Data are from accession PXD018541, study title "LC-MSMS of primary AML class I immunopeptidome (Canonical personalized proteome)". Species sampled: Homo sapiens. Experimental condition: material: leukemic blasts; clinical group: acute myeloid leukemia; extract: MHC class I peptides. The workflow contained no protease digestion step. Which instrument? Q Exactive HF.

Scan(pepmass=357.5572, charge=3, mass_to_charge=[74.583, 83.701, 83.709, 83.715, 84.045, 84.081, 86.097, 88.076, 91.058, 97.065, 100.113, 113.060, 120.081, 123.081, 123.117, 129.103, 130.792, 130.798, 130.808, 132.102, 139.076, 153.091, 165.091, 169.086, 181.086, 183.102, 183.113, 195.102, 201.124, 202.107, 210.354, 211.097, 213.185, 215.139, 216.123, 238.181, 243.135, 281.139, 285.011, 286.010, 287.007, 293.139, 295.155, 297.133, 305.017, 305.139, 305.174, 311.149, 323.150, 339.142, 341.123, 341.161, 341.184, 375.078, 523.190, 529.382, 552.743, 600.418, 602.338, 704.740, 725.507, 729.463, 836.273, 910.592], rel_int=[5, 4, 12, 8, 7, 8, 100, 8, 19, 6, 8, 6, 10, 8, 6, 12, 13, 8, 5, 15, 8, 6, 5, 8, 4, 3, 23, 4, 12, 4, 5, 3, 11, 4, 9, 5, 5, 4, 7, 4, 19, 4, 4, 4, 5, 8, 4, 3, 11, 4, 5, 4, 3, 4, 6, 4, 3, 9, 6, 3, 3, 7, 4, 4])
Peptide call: ELVEALKRL
Estimated confidence: 98%
Alternative assignments: n/a
Formula: C48H87N13O14 | Explained intensity: 30% | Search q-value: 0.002 | Protein: Centrosomal protein of 290 kDa (CEP290, O15078) | Protein's organism: Homo sapiens | Order not fixed by the main ion series: E1-L2, L6-R8
Ion assignments: 132.102 (y1); 529.382 (y4); 600.418 (y5); 729.463 (y6); 243.135 (b2); 215.139 (a2); 84.045 (immonium E-18); 84.081 (immonium K-17); 86.097 (immonium L/I)